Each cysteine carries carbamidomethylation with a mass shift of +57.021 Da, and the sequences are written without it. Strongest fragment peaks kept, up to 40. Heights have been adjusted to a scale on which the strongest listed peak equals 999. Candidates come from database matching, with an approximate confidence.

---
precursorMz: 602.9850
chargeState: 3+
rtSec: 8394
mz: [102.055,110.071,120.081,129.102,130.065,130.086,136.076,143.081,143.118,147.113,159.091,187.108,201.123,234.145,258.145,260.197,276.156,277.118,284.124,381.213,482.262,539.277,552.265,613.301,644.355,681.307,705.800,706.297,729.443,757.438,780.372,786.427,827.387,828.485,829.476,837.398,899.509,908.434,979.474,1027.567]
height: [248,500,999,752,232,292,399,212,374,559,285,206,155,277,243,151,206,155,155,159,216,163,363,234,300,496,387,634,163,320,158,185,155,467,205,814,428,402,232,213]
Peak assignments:
| m/z | ion |
|---|---|
| 147.113 | y1+ |
| 276.156 | y2+ |
| 552.265 | y4+ |
| 681.307 | y5+ |
| 780.372 | y6+ |
| 837.398 | y7+ |
| 908.434 | y8+ |
| 979.474 | y9+ |
| 644.355 | b5+ |
| 757.438 | b6+ |
| 899.509 | b8+ |
| 1027.567 | b10+ |
| 129.102 | y1-H2O+ |
| 130.086 | y1-NH3+ |
| 258.145 | y2-H2O+ |
| 729.443 | a6+ |
| 143.081 | AA internal |
| 277.118 | EF internal |
| 102.055 | imm(E) |
| 120.081 | imm(F) |
| 159.091 | imm(W) |
Proposed sequence: STRWLLAAAGVEFEEK - firm, 99%
Calculated mass: 1805.9312 Da
Matched intensity: 60%
Backbone bonds with an ion: 10 of 15
Protein match: Glutathione S-transferase A1 (GSTA1, P08263)
Organism: Homo sapiens
Measured neutral mass: 1805.933 Da
Residues whose order the peaks leave open: S1-L5, F13-E14

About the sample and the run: Taxonomy: Homo sapiens. Sample conditions: method: Q Exactive, LC-MS/MS. How were the ions fragmented? By HCD.